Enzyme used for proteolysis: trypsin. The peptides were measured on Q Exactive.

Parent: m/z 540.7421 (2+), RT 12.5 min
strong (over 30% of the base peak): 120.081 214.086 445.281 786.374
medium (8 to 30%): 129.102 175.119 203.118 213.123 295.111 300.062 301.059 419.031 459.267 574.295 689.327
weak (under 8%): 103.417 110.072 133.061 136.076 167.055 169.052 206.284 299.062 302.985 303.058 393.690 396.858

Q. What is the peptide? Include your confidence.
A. FM(+15.99)PDDGVQR
Match probability: 0.99

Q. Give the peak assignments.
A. 120.081 Imm-F, 175.119 y1, 295.111 b2, 393.690 y7^2, 459.267 y4, 574.295 y5, 689.327 y6, 786.374 y7

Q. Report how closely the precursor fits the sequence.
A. Theory gives m/z 540.7426; the error is then -0.9 ppm.

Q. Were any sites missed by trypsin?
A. No.

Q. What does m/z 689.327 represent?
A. The m/z 689.327 peak is y6, meaning the last 6 residues (DDGVQR), charge 1+.

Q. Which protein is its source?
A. Glutamate carboxypeptidase Tre2, putative (AFUA_3G10650, Q4WXT7, Aspergillus fumigatus), residues 389 to 397.